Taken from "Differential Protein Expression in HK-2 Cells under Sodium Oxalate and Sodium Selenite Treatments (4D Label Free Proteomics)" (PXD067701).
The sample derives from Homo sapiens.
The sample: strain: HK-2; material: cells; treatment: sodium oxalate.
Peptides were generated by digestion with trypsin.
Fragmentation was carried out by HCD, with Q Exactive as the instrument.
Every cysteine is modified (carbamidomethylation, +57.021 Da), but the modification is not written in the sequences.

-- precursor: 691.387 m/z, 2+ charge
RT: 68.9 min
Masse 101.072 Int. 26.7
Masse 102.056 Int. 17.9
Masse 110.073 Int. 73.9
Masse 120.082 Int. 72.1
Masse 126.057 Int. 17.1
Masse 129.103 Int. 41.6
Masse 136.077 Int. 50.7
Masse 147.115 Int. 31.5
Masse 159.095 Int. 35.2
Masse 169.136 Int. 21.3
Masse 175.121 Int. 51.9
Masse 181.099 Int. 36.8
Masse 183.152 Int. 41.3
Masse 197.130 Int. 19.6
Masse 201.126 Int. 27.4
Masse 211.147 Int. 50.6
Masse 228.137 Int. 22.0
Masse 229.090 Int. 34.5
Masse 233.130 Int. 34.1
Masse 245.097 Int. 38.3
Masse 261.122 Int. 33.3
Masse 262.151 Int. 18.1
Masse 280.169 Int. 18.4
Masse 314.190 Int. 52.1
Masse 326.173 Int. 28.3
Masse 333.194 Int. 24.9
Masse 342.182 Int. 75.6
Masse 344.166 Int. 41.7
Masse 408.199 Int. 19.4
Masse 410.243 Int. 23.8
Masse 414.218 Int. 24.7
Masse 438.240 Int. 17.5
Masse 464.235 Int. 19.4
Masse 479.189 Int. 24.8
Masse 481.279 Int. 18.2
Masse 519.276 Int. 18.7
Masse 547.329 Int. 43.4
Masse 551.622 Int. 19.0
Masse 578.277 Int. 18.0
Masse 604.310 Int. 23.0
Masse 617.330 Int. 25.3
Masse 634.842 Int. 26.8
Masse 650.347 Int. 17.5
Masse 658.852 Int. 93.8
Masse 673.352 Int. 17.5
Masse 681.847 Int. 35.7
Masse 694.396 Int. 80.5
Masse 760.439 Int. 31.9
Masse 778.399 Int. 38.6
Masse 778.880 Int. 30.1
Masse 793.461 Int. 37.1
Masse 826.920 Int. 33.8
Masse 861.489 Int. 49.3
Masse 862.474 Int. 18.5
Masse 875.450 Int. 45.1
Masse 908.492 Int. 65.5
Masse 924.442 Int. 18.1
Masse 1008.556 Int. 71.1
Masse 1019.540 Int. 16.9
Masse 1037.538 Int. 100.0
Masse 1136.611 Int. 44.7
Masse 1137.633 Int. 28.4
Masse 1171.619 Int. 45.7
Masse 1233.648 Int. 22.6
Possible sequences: {"IPYFTTSGIQVR": "99%"}
Calculated monoisotopic mass: 1380.7402 Da
Share of listed intensity explained: 23%
Backbone bonds with an ion: 6 of 11
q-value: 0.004
Protein: AP-1 complex subunit mu-1 (AP1M1, Q9BXS5)
Protein positions: 382-393
Organism: Homo sapiens
Measured neutral mass: 1380.759 Da
Fragment assignments: {"y1": 175.121, "y7": 760.439, "y8": 861.489, "y9": 1008.556, "y10": 1171.619, "y11(2+)": 634.842, "b2": 211.147, "a2": 183.152, "PYF internal": 408.199, "immonium Q": 101.072, "immonium F": 120.082, "immonium Y": 136.077}